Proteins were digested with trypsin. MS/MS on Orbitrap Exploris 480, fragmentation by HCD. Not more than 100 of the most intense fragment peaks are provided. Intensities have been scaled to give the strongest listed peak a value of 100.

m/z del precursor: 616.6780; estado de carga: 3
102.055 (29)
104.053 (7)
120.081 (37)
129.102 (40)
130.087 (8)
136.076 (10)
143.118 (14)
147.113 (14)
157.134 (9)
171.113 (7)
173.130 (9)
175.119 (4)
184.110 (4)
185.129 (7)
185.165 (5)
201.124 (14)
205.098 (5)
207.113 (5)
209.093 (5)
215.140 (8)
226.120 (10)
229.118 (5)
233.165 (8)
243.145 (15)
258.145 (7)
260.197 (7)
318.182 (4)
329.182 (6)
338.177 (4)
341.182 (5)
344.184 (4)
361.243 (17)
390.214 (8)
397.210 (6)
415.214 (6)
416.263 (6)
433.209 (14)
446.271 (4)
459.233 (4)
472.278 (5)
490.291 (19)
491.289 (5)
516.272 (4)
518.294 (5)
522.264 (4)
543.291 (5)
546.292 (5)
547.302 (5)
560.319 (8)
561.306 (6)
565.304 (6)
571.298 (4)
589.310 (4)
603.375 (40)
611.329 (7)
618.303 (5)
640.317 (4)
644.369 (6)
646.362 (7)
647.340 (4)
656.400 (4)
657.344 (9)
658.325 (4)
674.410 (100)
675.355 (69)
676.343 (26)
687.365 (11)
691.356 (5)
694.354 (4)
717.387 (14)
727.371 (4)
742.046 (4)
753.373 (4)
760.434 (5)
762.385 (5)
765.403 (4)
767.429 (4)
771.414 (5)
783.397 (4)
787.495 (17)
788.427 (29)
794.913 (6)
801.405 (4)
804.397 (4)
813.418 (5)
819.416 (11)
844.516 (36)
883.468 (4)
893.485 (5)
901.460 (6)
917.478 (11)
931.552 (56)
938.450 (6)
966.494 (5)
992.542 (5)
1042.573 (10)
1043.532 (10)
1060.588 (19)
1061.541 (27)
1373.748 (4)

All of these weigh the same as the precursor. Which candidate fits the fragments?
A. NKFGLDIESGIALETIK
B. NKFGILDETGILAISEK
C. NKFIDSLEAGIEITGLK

NKFGLDIESGIALETIK, listed as A.

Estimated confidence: secure, 99%
Matched peaks:
y6: 674.410
b6: 675.355
y9: 931.552
y1-H2O: 129.102
y5: 603.375
imm F: 120.081
y8: 844.516
imm E: 102.055
b7: 788.427
b10: 1061.541
y4: 490.291
y10: 1060.588
y3: 361.243
y7: 787.495
b2: 243.145
y1: 147.113
internal-FGLD: 433.209
internal-GL-CO: 143.118
internal-LD-CO: 201.124
b8: 917.478
b2-NH3: 226.120
y10-H2O: 1042.573
b10-H2O: 1043.532
internal-IA-CO: 157.134
b6-H2O: 657.344
y1-NH3: 130.087
b5: 560.319
internal-TI: 215.140
b3: 390.214
internal-SGI: 258.145
y2: 260.197
internal-IA: 185.129
internal-GL: 171.113
b15 2+: 794.913
internal-SGIA: 329.182
a7: 760.434
b5-NH3: 543.291
b7-NH3: 771.414
y4-H2O: 472.278
internal-LD: 229.118
internal-FG: 205.098
b6-NH3: 658.325
internal-LET: 344.184
internal-FGL: 318.182
b8 2+: 459.233
b6 2+: 338.177
y6-H2O: 656.400
b10-H2O 2+: 522.264